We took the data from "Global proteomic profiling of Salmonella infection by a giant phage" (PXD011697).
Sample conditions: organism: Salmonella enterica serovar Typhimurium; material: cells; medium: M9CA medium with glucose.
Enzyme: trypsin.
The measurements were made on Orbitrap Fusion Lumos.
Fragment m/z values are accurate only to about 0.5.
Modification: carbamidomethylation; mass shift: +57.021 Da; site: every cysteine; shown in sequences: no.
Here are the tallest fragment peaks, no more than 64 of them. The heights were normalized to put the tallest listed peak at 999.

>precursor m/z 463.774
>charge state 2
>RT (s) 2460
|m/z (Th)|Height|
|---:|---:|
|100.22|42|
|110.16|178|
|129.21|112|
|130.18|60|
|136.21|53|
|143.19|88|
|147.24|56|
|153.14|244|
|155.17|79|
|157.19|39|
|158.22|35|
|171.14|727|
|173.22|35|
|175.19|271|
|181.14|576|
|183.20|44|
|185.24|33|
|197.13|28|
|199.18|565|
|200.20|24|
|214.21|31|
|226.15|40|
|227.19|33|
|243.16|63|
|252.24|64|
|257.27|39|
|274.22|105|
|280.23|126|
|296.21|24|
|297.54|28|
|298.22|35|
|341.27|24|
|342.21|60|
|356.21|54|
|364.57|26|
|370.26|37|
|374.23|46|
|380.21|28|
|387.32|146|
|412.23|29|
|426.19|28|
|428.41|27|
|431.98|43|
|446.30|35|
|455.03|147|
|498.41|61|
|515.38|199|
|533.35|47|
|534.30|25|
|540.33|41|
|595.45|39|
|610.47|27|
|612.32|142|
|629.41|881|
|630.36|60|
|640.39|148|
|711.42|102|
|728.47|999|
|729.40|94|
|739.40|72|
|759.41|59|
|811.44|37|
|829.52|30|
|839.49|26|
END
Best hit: (+26.02)-ATVNQLVR 85% or another sequence or form 15%
Theoretical neutral mass: 925.5345 Da
Matched intensity: 71%
Bond coverage: 7 of 7
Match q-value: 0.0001
Order not fixed by the main ion series: none
Assigned peaks: {"y1-H2O": 157.19, "a2": 171.14, "y1": 175.19, "b2-H2O": 181.14, "b2": 199.18, "y2-NH3": 257.27, "y2": 274.22, "b3-H2O": 280.23, "b3": 298.22, "y3-NH3": 370.26, "y3": 387.32, "b4": 412.23, "p-H2O^2": 455.03, "y4-NH3": 498.41, "y4": 515.38, "b5": 540.33, "y5-NH3": 612.32, "y5": 629.41, "y5 iso1": 630.36, "y6-NH3": 711.42, "y6": 728.47, "y6 iso1": 729.40, "y7-H2O": 811.44, "y7": 829.52}